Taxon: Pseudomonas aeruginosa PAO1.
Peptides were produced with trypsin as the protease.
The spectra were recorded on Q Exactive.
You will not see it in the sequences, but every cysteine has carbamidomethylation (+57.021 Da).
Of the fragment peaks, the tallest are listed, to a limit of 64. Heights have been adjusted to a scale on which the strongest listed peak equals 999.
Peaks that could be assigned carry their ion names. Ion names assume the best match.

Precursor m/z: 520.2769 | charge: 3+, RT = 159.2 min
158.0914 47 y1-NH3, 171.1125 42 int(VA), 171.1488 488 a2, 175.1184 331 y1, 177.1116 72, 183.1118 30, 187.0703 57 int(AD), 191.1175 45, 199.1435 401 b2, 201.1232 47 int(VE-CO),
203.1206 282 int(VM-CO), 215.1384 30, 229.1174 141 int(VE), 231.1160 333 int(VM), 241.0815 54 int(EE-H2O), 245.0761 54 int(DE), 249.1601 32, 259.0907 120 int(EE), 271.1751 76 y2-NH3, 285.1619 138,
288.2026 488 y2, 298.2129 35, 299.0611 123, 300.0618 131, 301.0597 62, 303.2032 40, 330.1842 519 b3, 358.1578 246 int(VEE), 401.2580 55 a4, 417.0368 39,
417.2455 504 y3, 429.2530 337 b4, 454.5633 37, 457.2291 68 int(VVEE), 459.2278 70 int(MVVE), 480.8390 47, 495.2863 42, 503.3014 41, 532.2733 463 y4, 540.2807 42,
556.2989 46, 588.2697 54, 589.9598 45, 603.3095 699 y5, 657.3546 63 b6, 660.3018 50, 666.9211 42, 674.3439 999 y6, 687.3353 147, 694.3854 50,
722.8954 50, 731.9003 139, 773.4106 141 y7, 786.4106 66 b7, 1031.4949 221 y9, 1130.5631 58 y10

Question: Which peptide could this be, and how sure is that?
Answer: VVMVVEEVAADELR
Conf.: confident

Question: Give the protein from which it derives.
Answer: Pyruvate kinase (pykA, Q9HW72), residues 132 to 145.

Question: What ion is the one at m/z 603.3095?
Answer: m/z 603.3095 is assigned as y5, that is, the last 5 residues (ADELR), charge 1+.

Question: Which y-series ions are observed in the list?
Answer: y1, y2, y3, y4, y5, y6, y7, y9 and y10.